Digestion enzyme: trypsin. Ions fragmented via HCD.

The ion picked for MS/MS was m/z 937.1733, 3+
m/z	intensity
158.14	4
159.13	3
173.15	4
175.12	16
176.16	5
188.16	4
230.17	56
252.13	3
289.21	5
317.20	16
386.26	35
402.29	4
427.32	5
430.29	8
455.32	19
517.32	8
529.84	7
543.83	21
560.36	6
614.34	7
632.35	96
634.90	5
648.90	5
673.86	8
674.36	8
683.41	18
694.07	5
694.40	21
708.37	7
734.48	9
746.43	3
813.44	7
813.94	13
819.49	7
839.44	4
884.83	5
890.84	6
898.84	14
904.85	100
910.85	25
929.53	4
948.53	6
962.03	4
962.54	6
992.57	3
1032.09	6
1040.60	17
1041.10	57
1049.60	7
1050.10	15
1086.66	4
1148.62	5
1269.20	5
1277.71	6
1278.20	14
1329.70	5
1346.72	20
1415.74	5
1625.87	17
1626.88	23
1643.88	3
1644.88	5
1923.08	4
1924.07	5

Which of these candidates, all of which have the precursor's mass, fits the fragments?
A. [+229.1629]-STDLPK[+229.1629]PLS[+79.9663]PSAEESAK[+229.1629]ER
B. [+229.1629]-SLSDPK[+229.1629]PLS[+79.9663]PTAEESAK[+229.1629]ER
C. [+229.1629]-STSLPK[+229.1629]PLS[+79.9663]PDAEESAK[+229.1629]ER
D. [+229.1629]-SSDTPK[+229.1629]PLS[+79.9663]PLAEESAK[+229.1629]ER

B fits best. Matched fragment ions of the b and y series: 5 for A, 13 for B, 5 for C and 5 for D.

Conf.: 99%
What each peak is: 632.35 is b4; 230.17 is intact tag; 1626.88 is y13-H3PO4 isotope; 543.83 is b6²⁺; 1346.72 is y10; 683.41 is b9-H3PO4²⁺; 1040.60 is y15-H3PO4²⁺; 1625.87 is y13-H3PO4; 175.12 is y1; 317.20 is b1; 813.94 is y13-H3PO4²⁺ isotope; 430.29 is b2; 674.36 is y10²⁺ isotope; 517.32 is b3; 673.86 is y10²⁺; 614.34 is b4-H2O; 819.49 is y5; 813.44 is y13-H3PO4²⁺; 708.37 is y11-H3PO4²⁺; 948.53 is y6; 289.21 is a1; 648.90 is b8²⁺; 1644.88 is b11-NH3; 1415.74 is y11-H3PO4; 1148.62 is y8; 1329.70 is y10-NH3; 402.29 is a2; 1086.66 is b6; 1643.88 is b11-H2O